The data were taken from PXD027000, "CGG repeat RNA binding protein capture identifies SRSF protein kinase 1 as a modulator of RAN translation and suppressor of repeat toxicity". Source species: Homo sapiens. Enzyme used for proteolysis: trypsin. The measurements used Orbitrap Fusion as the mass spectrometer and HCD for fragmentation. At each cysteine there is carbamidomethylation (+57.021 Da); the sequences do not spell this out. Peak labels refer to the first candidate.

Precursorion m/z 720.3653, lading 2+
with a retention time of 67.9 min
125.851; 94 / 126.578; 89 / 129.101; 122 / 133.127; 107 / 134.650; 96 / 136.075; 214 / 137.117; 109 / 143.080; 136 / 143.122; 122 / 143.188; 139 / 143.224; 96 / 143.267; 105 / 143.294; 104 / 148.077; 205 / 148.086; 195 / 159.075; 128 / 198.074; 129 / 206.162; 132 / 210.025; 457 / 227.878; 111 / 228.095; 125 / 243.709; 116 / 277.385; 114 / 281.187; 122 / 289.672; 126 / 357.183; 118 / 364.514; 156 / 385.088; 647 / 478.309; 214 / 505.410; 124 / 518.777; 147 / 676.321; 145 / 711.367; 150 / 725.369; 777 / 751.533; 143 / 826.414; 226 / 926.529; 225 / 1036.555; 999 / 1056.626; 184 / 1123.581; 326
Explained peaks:
- 1036.555: y_9
- 725.369: y_6
- 1123.581: y_10
- 826.414: y_7
- 711.367: prec-H2O²⁺
- 518.777: y_9²⁺
- 159.075: b_2
- 228.095: b_3-H2O
Best match: SASASPLTPCSVTR(+6) [moderate, 80%]